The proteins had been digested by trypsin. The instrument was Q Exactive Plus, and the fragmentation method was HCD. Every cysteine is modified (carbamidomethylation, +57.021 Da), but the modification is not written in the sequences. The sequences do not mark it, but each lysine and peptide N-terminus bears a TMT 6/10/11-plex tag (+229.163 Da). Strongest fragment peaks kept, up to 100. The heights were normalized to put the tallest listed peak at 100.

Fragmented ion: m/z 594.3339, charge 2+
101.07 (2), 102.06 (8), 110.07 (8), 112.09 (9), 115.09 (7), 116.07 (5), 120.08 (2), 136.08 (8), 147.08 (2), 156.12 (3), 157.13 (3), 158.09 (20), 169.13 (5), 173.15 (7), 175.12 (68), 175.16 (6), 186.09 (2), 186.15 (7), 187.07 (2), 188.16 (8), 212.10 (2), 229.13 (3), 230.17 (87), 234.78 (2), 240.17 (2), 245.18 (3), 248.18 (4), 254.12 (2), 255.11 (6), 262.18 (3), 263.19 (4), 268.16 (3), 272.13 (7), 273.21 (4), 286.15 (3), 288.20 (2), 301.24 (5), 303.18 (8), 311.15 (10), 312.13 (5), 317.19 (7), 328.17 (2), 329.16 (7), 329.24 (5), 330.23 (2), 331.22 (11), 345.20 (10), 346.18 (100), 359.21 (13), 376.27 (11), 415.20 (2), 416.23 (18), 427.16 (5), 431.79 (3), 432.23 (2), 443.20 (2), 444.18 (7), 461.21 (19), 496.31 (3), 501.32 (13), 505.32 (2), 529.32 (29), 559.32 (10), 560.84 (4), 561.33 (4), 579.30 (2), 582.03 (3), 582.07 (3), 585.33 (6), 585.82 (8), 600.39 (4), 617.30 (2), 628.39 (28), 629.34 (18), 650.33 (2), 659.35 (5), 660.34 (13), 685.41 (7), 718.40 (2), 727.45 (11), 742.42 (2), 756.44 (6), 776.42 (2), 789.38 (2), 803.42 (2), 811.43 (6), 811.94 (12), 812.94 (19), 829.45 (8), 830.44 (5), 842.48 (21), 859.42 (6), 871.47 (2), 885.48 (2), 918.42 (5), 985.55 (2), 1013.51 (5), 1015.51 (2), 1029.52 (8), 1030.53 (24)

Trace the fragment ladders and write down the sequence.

The precursor at m/z 594.3339 with charge 2+ has a neutral mass of 1186.653 Da.

y-ion series, C-terminus onward, starting at 19.018 (water plus a proton):
y1 175.12: +156.10 = R
y3 346.18: +171.06 = a gap consistent with G + N
y4 461.21: +115.03 = a gap consistent with D
y6 659.35: +198.14 = a gap consistent with V + V
y8 829.45: +170.10 = a gap consistent with A + V, or G + L/I
From the last y ion to the intact peptide (MH+): 358.21 = E with the terminal +229.16

b series (read from the N-terminus; start 1.007, a proton):
b1 359.21: +358.20 = E with the terminal +229.16
b2 416.23: +57.02 = G
b3 529.32: +113.09 = L/I
b4 628.39: +99.07 = V
b5 727.45: +99.06 = V
b6 842.48: +115.03 = a gap consistent with D
From the last b ion up to MH+ less water: 327.17 = a gap, left open

Result: EGLVV[115.03 Da][171.06 Da]R, incomplete where a mass is shown. Read L as L or I.

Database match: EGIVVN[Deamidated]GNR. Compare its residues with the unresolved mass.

115.03: N[Deamidated], 115.027 by calculation
171.06: GN, 171.064 by calculation
Whole peptide: calculated 1186.651 Da, measured 1186.653.

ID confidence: firm
Peak assignments: 346.18 = y(3) | 230.17 = intact tag | 175.12 = y(1) | 529.32 = b(3) | 628.39 = b(4) | 842.48 = b(6) | 158.09 = y(1)-NH3 | 461.21 = y(4) | 416.23 = b(2) | 359.21 = b(1) | 501.32 = a(3) | 727.45 = b(5) | 331.22 = a(1) | 112.09 = imm(R-NH3) | 585.82 = parent-NH3++ | 829.45 = y(8) | 102.06 = imm(E) | 272.13 = y(2)-NH3 | 444.18 = y(4)-NH3 | 329.16 = y(3)-NH3 | 585.33 = parent-H2O++ | 659.35 = y(6) | 600.39 = a(4) | 328.17 = y(3)-H2O | 443.20 = y(4)-H2O